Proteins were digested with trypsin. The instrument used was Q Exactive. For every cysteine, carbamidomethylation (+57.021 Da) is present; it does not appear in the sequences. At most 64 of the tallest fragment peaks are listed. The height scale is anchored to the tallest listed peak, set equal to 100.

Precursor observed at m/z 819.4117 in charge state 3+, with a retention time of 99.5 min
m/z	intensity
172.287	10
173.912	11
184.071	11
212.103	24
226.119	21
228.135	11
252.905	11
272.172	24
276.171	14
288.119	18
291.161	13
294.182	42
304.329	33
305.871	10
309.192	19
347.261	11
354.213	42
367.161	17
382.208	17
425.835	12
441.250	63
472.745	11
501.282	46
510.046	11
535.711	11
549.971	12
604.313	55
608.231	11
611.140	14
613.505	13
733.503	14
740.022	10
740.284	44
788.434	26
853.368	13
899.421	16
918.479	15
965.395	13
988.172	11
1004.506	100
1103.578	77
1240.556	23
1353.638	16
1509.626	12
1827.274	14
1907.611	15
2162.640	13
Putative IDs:
#1 FKGPAPPGDGSNDIVSEALYFFK - 90%
Modified residues: none
Molecular formula: C115H166N26O34
Share of listed intensity explained: 55%
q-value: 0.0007
Stretches of unproven order: F1-K2, G3-A5, P6-D13, S16-E17, A18-L19, F22-K23
Annotation: int. GPA (226.119), b2 (276.171), int. SEA (288.119), b6-NH3++ (291.161), y2 (294.182), int. KGPA (354.213), int. PPGD (367.161), y3 (441.250), b5 (501.282), y4 (604.313), y6 (788.434), y8 (1004.506), y9 (1103.578), b13 (1240.556), b14 (1353.638)